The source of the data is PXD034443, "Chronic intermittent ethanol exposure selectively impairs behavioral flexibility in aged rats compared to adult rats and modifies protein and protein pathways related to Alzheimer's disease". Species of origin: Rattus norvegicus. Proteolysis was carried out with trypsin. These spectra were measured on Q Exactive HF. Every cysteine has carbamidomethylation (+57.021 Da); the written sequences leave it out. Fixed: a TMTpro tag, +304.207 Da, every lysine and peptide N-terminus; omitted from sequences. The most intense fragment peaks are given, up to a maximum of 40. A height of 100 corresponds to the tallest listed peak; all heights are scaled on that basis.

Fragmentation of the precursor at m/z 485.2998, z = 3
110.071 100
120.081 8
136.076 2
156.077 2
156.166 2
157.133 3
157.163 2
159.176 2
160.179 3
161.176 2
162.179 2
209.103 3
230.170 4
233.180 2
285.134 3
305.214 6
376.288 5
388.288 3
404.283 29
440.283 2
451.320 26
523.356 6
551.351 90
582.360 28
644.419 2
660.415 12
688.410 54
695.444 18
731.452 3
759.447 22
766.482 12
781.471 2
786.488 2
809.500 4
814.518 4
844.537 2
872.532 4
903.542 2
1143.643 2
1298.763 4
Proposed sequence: VFHALMK 99%
Chemical formula: C56[13C]14H114N12[15N]4O14S
Monoisotopic mass: 1452.8772 Da
Share of listed intensity explained: 90%
Cleavages seen: 6 of 6
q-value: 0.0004
Protein's organism: Rattus norvegicus
Observed mass: 1452.878 Da
Peaks accounted for: y1 at 451.320; y2 at 582.360; y3 at 695.444; y4 at 766.482; y5 at 903.542; b1 at 404.283; b2 at 551.351; b3 at 688.410; b4 at 759.447; b5 at 872.532; a1 at 376.288; a2 at 523.356; a3 at 660.415; a4 at 731.452; a5 at 844.537; internal HA at 209.103; internal FH at 285.134; immonium H at 110.071; immonium F at 120.081; tag ion at 305.214